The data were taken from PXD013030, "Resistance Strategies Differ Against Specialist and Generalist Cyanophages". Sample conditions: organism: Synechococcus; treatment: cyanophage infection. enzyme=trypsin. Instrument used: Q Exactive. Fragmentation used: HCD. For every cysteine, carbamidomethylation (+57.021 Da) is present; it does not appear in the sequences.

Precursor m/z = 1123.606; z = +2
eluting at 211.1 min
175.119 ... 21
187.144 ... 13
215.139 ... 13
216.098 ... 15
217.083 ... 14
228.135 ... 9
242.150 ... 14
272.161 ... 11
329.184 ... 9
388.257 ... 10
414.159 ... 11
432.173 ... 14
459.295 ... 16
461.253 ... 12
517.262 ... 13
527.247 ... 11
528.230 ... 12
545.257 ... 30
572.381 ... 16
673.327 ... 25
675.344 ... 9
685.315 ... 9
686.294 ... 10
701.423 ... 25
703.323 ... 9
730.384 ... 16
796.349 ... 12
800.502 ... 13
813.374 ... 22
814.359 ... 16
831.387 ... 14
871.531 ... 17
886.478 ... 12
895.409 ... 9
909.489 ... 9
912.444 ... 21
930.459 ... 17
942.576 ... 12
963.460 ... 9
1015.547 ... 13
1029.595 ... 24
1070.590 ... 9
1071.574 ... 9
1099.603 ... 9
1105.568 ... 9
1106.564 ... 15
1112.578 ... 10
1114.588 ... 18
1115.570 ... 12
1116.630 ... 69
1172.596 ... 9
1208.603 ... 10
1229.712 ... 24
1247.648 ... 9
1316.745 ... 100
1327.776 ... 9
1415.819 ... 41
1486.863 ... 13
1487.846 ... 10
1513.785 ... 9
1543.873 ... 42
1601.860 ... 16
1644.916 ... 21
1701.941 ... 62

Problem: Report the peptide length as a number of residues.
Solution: 23 amino acid residues.

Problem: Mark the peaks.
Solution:
- y3, 388.257
- y4, 459.295
- y5, 572.381
- y6, 701.423
- y7, 800.502
- y8, 871.531
- y9, 942.576
- y10, 1029.595
- y11, 1116.630
- y12, 1229.712
- y13, 1316.745
- y14, 1415.819
- y15, 1486.863
- y16, 1543.873
- y17, 1644.916
- y18, 1701.941
- y21²⁺, 1015.547
- b2, 217.083
- b4, 432.173
- b5, 545.257
- b7, 703.323
- b9, 831.387
- b10, 930.459
- y11-NH3, 1099.603
- y22-NH3²⁺, 1071.574
- b4-H2O, 414.159
- b5-H2O, 527.247
- b5-NH3, 528.230
- b7-H2O, 685.315
- b7-NH3, 686.294
- b9-H2O, 813.374
- b9-NH3, 814.359
- b10-H2O, 912.444
- b12-H2O, 1112.578
- a5, 517.262
- parent-H2O²⁺, 1114.588
- int TN, 216.098
- int NL, 228.135
- int QL, 242.150
- int LGT, 272.161
- int TNL, 329.184

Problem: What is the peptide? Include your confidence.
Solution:
- SETNLGTGAVSISSAAVELAQLK | high, 90%

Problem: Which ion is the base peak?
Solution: The peak at m/z 1316.745 is the ion y13, which here means the last 13 residues (SISSAAVELAQLK), charge 1+.

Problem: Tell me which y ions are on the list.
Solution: y3, y4, y5, y6, y7, y8, y9, y10, y11, y12, y13, y14, y15, y16, y17, y18 and y21.

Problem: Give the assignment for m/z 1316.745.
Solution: Peak at m/z 1316.745, assigned y13: the last 13 residues (SISSAAVELAQLK), charge 1+.